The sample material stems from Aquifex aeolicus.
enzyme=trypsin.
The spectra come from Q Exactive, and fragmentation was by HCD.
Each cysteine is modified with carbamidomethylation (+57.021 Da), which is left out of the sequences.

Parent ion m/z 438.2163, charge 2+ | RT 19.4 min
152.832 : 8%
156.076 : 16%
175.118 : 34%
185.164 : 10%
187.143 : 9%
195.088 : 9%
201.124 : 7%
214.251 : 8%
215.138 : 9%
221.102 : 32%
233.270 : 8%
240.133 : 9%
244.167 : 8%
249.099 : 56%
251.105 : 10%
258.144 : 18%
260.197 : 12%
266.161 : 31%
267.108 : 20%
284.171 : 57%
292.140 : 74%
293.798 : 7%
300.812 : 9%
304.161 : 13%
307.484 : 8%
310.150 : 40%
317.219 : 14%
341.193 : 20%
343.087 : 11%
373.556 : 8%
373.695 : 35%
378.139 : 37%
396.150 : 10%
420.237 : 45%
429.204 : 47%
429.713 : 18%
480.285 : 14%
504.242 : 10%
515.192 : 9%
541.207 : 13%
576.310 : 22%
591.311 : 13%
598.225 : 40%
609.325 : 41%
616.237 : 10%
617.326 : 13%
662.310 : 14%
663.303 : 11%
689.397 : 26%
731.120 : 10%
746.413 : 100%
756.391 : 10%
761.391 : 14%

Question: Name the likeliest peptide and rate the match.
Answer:
* EHEYGIK: 99%

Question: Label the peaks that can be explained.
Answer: b2-H2O (249.099), y2 (260.197), b2 (267.108), y3 (317.219), y6 2+ (373.695), b3-H2O (378.139), b3 (396.150), y4 (480.285), b4-H2O (541.207), y5-H2O (591.311), b5-H2O (598.225), y5 (609.325), b5 (616.237)

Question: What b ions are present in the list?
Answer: b2, b3 and b5.